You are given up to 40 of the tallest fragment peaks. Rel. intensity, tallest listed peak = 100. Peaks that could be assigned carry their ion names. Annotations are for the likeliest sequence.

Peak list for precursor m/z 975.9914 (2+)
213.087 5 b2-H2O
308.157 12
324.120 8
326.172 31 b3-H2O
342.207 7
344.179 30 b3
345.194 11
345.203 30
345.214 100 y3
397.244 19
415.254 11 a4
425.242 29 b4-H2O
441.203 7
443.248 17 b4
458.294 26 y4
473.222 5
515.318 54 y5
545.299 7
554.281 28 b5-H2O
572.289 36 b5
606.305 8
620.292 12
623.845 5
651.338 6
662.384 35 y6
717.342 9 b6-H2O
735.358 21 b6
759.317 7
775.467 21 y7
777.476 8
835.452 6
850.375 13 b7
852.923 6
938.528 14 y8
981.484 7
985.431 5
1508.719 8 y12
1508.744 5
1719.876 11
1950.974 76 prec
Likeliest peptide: ETLVEYDYYLFGIPTK (confident)
PTMs: none
Formula: C94H135N17O28
Intensity explained: 75%
Backbone bonds with an ion: 11 of 15
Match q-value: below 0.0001
Organism: Saccharomyces cerevisiae
Observed mass: 1949.968 Da
Order not fixed by the main ion series: E1-L3, P14-K16

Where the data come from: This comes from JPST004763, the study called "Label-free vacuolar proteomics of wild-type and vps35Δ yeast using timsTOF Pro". Species sampled: Saccharomyces cerevisiae. Sample conditions: strain: BY4741; material: isolated vacuoles; genotype: vps35 deletion; time: stationary phase. Protein digestion was performed with trypsin. MS instrument: timsTOF Pro.